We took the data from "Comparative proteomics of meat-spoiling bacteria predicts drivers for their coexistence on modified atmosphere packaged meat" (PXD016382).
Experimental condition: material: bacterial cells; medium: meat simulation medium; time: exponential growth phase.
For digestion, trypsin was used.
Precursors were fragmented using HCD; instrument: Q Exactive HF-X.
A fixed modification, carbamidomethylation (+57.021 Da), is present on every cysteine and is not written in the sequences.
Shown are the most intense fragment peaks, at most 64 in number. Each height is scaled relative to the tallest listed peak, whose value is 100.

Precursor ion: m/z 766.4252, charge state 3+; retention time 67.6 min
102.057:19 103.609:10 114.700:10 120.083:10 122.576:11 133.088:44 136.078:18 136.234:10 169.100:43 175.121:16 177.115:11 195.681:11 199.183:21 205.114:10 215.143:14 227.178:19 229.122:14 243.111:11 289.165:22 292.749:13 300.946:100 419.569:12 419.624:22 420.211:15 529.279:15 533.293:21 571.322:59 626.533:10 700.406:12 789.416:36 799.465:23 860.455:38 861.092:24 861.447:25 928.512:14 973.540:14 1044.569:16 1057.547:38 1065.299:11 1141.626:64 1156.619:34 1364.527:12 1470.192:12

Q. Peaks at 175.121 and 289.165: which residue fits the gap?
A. That is a gap of 114.044, so it matches asparagine (N) (residue mass 114.043).

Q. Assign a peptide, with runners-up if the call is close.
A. KELTDLVEEVPAIAQQLMNR (almost certain, 99%)

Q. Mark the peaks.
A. y1 at 175.121, y2 at 289.165, y3 at 420.211, y4 at 533.293, y6 at 789.416, y7 at 860.455, y8 at 973.540, y9 at 1044.569, y10 at 1141.626, y10++ at 571.322, b6 at 700.406, b7 at 799.465, b8 at 928.512, b9 at 1057.547, b9++ at 529.279, b10 at 1156.619, b3-H2O++ at 177.115, int(PA) at 169.100, int(LT) at 215.143, int(DL) at 229.122, imm. E at 102.057

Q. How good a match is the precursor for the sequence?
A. The theoretical value, m/z 766.4105, yields a relative error of +19.2 ppm.

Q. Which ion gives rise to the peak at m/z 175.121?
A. Ion y1 is the peak at m/z 175.121: the last residue (R), charge 1+.

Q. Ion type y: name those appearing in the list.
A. y1, y2, y3, y4, y6, y7, y8, y9 and y10.

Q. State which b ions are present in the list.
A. b6, b7, b8, b9 and b10.